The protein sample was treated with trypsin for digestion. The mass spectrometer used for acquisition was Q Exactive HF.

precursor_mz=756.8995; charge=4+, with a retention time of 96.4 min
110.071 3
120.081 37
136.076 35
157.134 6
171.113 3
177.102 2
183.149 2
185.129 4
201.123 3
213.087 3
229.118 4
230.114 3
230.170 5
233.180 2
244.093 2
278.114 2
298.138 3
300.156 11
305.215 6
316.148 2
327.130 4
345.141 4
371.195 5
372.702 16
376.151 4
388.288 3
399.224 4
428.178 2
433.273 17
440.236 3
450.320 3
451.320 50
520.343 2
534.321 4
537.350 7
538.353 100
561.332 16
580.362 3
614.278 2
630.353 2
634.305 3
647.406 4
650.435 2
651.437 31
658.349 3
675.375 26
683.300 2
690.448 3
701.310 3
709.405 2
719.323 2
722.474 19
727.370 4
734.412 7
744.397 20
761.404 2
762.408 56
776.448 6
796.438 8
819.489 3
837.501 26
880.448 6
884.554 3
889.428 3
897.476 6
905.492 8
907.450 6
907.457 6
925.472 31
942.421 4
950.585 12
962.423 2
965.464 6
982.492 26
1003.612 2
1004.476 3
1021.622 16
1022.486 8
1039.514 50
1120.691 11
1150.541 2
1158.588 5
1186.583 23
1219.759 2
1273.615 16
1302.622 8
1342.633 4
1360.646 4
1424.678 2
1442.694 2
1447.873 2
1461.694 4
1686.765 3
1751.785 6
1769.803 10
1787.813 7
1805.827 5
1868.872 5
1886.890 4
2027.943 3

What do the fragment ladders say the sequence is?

The precursor's neutral mass is 3023.569 Da, given m/z 756.8995 and charge 4+.

y series, read from the C-terminus, starting from water plus a proton (19.018):
y1 451.320: +432.302 = K(+304.21)
y2 538.353: +87.033 = S
y3 651.437: +113.084 = L/I
y4 722.474: +71.037 = A
y5 837.501: +115.027 = D
y6 950.585: +113.084 = L/I
y7 1021.622: +71.037 = A
y8 1120.691: +99.069 = V
y9 1219.759: +99.068 = V
Gap between the last y ion and the whole peptide (MH+): 1804.82 = an open gap

Start at 1.007 (a proton) and follow the b series from the N-terminus:
b1 433.273: +432.266 = Q with the terminal +304.21
b2 561.332: +128.059 = Q
b3 675.375: +114.043 = N
b4 762.408: +87.033 = S
b5 925.472: +163.064 = Y
b6 982.492: +57.020 = G
b7 1039.514: +57.022 = G
b8 1186.583: +147.069 = F
b9 1273.615: +87.032 = S
b10 1360.646: +87.031 = S
b11 1461.694: +101.048 = T
b? 1805.827: +344.133 = an open gap

So far the sequence reads (tmtpro)-QQNSYGGFSST[344.133]VVALDALSK(tmtpro), with masses in place of the unread parts. Each L may be isoleucine.

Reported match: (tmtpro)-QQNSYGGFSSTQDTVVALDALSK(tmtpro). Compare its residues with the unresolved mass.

344.133: QDT, 344.133 by calculation
Calculated mass 3023.570 Da; observed 3023.569 Da.

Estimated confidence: 99%
Peak labels: 120.081 -> imm. F | 136.076 -> imm. Y | 157.134 -> int(AL-CO) | 171.113 -> int(VA) | 185.129 -> int(AL) | 201.123 -> int(TV) | 229.118 -> int(LD) | 230.114 -> int(TQ) | 244.093 -> int(QD) | 278.114 -> int(YGG) | 298.138 -> int(DTV-H2O) | 300.156 -> int(ALD) | 305.215 -> cleaved tag | 316.148 -> int(DTV) | 327.130 -> int(TQD-H2O) | 345.141 -> int(TQD) | 371.195 -> int(ALDA) | 399.224 -> int(VALD) | 433.273 -> b1 | 451.320 -> y1 | 520.343 -> y2-H2O | 538.353 -> y2 | 561.332 -> b2 | 651.437 -> y3 | 658.349 -> b3-NH3 | 675.375 -> b3 | 722.474 -> y4 | 734.412 -> a4 | 744.397 -> b4-H2O | 762.408 -> b4 | 819.489 -> y5-H2O | 837.501 -> y5 | 897.476 -> a5 | 907.457 -> b5-H2O | 925.472 -> b5 | 950.585 -> y6 | 965.464 -> b6-NH3 | 982.492 -> b6 | 1003.612 -> y7-H2O | 1021.622 -> y7 | 1022.486 -> b7-NH3 | 1039.514 -> b7 | 1120.691 -> y8 | 1158.588 -> a8 | 1186.583 -> b8 | 1219.759 -> y9 | 1273.615 -> b9 | 1342.633 -> b10-H2O | 1360.646 -> b10 | 1461.694 -> b11 | 1686.765 -> b13-H2O | 1787.813 -> b14-H2O | 1805.827 -> b14 | 1886.890 -> b15-H2O